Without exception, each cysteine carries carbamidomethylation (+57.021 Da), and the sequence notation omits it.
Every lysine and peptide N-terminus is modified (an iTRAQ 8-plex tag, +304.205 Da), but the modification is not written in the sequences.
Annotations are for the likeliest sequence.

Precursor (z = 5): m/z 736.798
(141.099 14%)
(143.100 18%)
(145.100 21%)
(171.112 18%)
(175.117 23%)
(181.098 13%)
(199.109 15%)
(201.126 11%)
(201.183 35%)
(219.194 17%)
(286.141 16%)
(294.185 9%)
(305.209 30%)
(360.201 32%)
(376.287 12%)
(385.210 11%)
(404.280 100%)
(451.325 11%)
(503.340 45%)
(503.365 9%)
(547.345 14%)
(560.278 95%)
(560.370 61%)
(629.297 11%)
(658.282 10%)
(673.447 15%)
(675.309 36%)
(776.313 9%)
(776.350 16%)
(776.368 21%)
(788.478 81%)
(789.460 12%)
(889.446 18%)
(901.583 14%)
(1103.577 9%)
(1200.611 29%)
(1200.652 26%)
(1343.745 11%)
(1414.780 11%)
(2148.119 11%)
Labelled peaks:
- 404.280: b1
- 560.278: y5
- 788.478: b5
- 560.370: b3
- 503.340: b2
- 675.309: y6
- 360.201: y3
- 1200.611: y11
- 175.117: y1
- 889.446: y8
- 171.112: internal GI
- 776.350: y7
- 286.141: internal GID
- 199.109: internal PT
- 673.447: b4
- 901.583: b6
- 181.098: internal PT-H2O
- 376.287: a1
- 385.210: internal VGID
- 1414.780: b12-H2O
- 1343.745: b11-H2O
- 658.282: y6-NH3
- 1103.577: y10
Possible sequences: {"VVGIDLGTTNSAVAAMEGGKPTIITN(deam)AEGQR": "90%"}
PTMs: deamidation on N26
Elemental formula: C143[13C]14H267N43[15N]2O53S
Monoisotopic mass: 3678.9712 Da
Explained intensity: 71%
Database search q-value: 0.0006

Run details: The sample originates from Arachis hypogaea. Recorded for this sample: run type: fraction series; material: shell; extract: high-pH reversed-phase peptide fraction; itraq channels: mixed treatment conditions. The peptides come from proteins digested with trypsin. Spectrometer: TripleTOF 5600.